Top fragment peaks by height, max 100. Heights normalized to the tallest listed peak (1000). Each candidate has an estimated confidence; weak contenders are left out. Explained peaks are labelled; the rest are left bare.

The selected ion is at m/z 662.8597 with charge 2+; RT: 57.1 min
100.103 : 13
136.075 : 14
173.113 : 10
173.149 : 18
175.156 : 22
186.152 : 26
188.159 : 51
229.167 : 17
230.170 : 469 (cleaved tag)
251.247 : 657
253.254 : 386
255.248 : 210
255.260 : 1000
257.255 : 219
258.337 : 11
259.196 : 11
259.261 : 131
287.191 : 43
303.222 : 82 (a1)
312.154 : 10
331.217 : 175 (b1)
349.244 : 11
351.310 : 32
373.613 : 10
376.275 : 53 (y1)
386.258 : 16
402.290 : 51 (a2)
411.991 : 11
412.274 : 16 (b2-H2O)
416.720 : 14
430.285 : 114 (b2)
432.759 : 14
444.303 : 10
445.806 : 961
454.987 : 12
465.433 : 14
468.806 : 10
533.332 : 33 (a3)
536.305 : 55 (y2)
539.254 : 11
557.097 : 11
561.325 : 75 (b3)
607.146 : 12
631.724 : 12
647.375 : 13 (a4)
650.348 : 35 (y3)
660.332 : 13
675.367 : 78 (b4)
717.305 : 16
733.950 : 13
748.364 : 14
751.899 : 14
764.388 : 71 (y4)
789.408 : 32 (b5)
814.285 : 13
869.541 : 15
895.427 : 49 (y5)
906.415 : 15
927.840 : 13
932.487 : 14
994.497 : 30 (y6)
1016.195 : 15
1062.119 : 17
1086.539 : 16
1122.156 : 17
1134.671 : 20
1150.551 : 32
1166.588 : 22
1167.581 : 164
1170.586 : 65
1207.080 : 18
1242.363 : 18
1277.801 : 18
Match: (+229.16)-TVMNNC(+57.02)K(+229.16) - 0.99
Modifications: a TMT 6/10/11-plex tag on the N-terminus, carbamidomethylation on C6 and a TMT 6/10/11-plex tag on K7 | Theoretical neutral mass: 1323.7045 Da | Mass error: +0.3 ppm | Explained intensity: 24% | Bond coverage: 6 of 6 | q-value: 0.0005 | Taxon: Mytilus galloprovincialis | Order not shown by the fragments: none

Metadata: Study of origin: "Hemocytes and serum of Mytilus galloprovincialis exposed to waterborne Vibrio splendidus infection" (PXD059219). In terms of species, the sample is from Mytilus galloprovincialis. Sample conditions: run type: fraction series; material: hemocytes; tmt mix: 5 control and 5 Vibrio splendidus infected pools; fraction: high pH fraction 6. Protein digestion was performed with trypsin. The experiment used LTQ Orbitrap Elite as its mass spectrometer.